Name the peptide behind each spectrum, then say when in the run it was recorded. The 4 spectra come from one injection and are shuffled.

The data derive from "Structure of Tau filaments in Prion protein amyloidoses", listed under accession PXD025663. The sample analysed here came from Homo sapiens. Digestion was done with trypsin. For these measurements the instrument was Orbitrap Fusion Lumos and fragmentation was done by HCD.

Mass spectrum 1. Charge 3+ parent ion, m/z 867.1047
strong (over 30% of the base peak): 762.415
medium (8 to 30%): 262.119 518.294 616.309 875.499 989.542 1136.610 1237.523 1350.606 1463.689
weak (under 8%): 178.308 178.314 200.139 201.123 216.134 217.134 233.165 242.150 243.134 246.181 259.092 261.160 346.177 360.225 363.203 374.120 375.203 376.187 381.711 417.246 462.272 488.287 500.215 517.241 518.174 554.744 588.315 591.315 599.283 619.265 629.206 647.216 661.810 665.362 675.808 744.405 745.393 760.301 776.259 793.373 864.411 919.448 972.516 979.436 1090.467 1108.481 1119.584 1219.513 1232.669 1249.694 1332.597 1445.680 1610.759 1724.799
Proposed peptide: SKFVESDADEELLFNIPFTGNVK
Estimated confidence: 99%
Assigned peaks: 216.134: b(2); 233.165: internal LF-CO; 243.134: internal EL; 246.181: y(2); 259.092: internal EE; 261.160: internal LF; 262.119: internal FN; 346.177: b(3)-NH3; 360.225: y(3); 363.203: b(3); 374.120: internal DEE; 375.203: internal LFN; 376.187: internal FVE; 381.711: y(7)²⁺; 417.246: y(4); 462.272: b(4); 488.287: internal LLFN; 517.241: internal PFTGN; 518.294: y(5); 554.744: b(10)²⁺; 591.315: b(5); 616.309: internal PFTGNV; 619.265: b(11)²⁺; 665.362: y(6); 675.808: b(12)²⁺; 744.405: y(7)-H2O; 745.393: y(7)-NH3; 762.415: y(7); 793.373: b(7); 864.411: b(8); 875.499: y(8); 919.448: b(16)²⁺; 972.516: y(9)-NH3; 979.436: b(9); 989.542: y(9); 1090.467: b(10)-H2O; 1108.481: b(10); 1119.584: y(10)-NH3; 1136.610: y(10); 1219.513: b(11)-H2O; 1232.669: y(11)-NH3; 1237.523: b(11); 1249.694: y(11); 1332.597: b(12)-H2O; 1350.606: b(12); 1445.680: b(13)-H2O; 1463.689: b(13); 1610.759: b(14); 1724.799: b(15)
tR = 67.5 min

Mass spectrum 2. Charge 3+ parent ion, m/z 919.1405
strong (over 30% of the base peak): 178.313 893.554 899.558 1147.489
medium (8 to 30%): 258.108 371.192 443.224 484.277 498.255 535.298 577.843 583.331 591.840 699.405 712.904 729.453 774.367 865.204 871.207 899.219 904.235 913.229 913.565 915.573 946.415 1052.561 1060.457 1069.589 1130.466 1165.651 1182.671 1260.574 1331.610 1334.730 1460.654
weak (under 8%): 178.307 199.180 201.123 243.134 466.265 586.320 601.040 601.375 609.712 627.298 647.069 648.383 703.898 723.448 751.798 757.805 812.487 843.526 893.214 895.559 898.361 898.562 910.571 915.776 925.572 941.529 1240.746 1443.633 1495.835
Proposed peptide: QEIIKVTEQLIEAISNGDFESYTK
Estimated confidence: 99%
Assigned peaks: 201.123: internal VT; 243.134: internal EI; 258.108: b(2); 371.192: b(3); 466.265: b(4)-H2O; 484.277: b(4); 498.255: y(4); 535.298: b(9)²⁺; 583.331: b(10)-NH3²⁺; 591.840: b(10)²⁺; 627.298: y(5); 648.383: b(11)²⁺; 703.898: b(12)-H2O²⁺; 712.904: b(12)²⁺; 774.367: y(6); 812.487: b(7); 941.529: b(8); 946.415: y(8); 1052.561: b(9)-NH3; 1060.457: y(9); 1069.589: b(9); 1130.466: y(10)-NH3; 1147.489: y(10); 1165.651: b(10)-NH3; 1182.671: b(10); 1260.574: y(11); 1331.610: y(12); 1443.633: y(13)-NH3; 1460.654: y(13); 1495.835: b(13)
tR = 88.6 min

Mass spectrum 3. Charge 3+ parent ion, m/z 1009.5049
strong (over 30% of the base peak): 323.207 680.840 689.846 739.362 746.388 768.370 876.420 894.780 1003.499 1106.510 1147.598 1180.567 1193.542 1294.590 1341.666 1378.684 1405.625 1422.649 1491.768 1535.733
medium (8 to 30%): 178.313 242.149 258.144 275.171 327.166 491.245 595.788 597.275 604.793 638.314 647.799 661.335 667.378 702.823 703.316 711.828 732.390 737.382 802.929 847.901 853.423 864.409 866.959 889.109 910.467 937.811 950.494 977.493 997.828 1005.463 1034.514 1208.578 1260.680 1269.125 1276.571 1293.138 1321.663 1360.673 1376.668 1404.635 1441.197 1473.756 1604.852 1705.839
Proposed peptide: ESKPPKPADEEIGIIQTSTEHTFSEQK
Estimated confidence: 99%
Assigned peaks: 242.149: internal IQ; 258.144: y(2)-NH3; 275.171: y(2); 323.207: internal KPP; 327.166: b(3)-H2O; 491.245: y(4); 595.788: b(11)-H2O²⁺; 597.275: y(10)²⁺; 604.793: b(11)²⁺; 638.314: y(5); 647.799: y(11)²⁺; 661.335: b(12)²⁺; 667.378: b(6); 680.840: b(13)-H2O²⁺; 689.846: b(13)²⁺; 702.823: y(12)-H2O²⁺; 703.316: y(12)-NH3²⁺; 711.828: y(12)²⁺; 737.382: b(14)-H2O²⁺; 739.362: y(6); 746.388: b(14)²⁺; 768.370: y(13)²⁺; 802.929: b(15)²⁺; 853.423: y(15)²⁺; 866.959: b(16)²⁺; 876.420: y(7); 894.780: y(24)³⁺; 950.494: b(9); 1003.499: prec-H2O³⁺; 1005.463: y(8); 1106.510: y(9); 1180.567: y(21)²⁺; 1193.542: y(10); 1208.578: b(11); 1276.571: y(11)-H2O; 1293.138: y(23)²⁺; 1294.590: y(11); 1321.663: b(12); 1341.666: y(24)²⁺; 1360.673: b(13)-H2O; 1376.668: b(25)²⁺; 1378.684: b(13); 1404.635: y(12)-H2O; 1405.625: y(12)-NH3; 1422.649: y(12); 1473.756: b(14)-H2O; 1491.768: b(14); 1535.733: y(13); 1604.852: b(15); 1705.839: y(15)
tR = 33.2 min

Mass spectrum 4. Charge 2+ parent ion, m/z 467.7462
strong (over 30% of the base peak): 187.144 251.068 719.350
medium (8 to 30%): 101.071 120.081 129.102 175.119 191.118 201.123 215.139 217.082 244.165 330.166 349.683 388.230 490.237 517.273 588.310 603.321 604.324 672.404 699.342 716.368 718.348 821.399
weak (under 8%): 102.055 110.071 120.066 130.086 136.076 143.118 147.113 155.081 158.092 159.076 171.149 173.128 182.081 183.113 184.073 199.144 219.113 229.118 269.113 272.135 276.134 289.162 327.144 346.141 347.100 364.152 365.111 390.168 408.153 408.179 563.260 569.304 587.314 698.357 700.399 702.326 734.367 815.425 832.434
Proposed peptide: ISETLESR
Estimated confidence: 95%
Assigned peaks: 102.055: Imm-E; 158.092: y(1)-NH3; 173.128: a(2); 175.119: y(1); 183.113: b(2)-H2O; 201.123: b(2); 330.166: b(3); 587.314: y(5)-H2O; 734.367: y(6); 821.399: y(7)
tR = 11.9 min